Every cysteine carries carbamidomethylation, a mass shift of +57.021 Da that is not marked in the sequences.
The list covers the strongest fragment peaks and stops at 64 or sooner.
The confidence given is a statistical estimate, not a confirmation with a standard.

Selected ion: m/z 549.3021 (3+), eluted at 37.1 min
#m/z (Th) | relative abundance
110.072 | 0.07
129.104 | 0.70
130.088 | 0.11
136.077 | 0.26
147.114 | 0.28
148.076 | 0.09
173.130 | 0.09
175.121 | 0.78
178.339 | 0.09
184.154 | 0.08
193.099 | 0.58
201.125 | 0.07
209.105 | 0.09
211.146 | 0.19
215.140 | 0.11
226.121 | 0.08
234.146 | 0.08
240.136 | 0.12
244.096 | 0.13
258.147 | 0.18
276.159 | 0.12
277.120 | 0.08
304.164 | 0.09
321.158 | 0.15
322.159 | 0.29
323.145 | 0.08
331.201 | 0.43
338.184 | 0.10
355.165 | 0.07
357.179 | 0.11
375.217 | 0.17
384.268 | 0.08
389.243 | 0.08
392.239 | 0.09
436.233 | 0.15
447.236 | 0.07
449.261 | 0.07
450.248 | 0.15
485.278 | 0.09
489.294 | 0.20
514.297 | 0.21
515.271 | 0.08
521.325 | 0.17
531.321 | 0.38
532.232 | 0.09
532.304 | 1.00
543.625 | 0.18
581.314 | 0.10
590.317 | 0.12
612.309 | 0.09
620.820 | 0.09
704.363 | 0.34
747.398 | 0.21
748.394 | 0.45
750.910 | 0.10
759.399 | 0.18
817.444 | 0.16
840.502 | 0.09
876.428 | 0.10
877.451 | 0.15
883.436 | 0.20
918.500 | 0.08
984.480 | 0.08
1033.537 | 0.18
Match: KNEIKDTLNNSIEK
Confidence: 99%
Mass error: +9.8 ppm
Intensity explained: 27%
Bond coverage: 10 of 13
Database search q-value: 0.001
Measured neutral mass: 1644.884 Da
Order not shown by the fragments: N2-I4, N10-S11
Assignments: 147.114 -> y1, 276.159 -> y2, 389.243 -> y3, 590.317 -> y5, 704.363 -> y6, 817.444 -> y7, 918.500 -> y8, 1033.537 -> y9, 581.314 -> y10^2, 759.399 -> y13^2, 485.278 -> b4, 129.104 -> y1-H2O, 130.088 -> y1-NH3, 258.147 -> y2-H2O, 226.121 -> b2-NH3, 355.165 -> b3-NH3, 620.820 -> b11-NH3^2, 543.625 -> p-NH3^3

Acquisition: Proteins were digested with trypsin. Spectra were recorded on Orbitrap Fusion Lumos using HCD fragmentation.